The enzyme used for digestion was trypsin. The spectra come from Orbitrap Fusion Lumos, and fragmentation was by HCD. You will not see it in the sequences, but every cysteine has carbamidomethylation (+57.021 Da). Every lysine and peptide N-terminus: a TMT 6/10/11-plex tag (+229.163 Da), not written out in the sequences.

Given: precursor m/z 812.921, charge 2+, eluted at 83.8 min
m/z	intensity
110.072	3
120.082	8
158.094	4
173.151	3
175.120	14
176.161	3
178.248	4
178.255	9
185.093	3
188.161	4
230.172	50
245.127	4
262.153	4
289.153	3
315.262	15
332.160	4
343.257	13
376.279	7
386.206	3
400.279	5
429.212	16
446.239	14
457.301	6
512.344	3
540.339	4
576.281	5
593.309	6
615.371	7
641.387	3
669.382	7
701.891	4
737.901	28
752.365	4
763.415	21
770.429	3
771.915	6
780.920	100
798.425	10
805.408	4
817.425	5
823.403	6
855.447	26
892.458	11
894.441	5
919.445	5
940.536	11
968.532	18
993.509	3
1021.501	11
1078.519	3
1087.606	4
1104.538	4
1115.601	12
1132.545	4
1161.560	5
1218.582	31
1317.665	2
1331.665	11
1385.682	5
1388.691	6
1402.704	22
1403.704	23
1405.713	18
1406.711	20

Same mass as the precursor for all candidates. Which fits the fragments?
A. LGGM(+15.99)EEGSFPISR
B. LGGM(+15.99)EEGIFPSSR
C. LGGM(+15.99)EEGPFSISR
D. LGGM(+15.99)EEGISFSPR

Candidate B, LGGM(+15.99)EEGIFPSSR.

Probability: 99%
Identified fragments: 120.082 -> imm(F), 158.094 -> y1-17, 175.120 -> y1, 230.172 -> tag ion, 245.127 -> y2-17, 262.153 -> y2, 315.262 -> a1, 332.160 -> y3-17, 343.257 -> b1, 400.279 -> b2, 429.212 -> y4-17, 446.239 -> y4, 457.301 -> b3, 540.339 -> b4-64, 576.281 -> y5-17, 593.309 -> y5, 669.382 -> b5-64, 763.415 -> y7, 780.920 -> parent-64^2, 798.425 -> b6-64, 855.447 -> b7-64, 892.458 -> y8, 919.445 -> b7, 968.532 -> b8-64, 1021.501 -> y9, 1104.538 -> y10-64, 1115.601 -> b9-64, 1161.560 -> y11-64, 1218.582 -> y12-64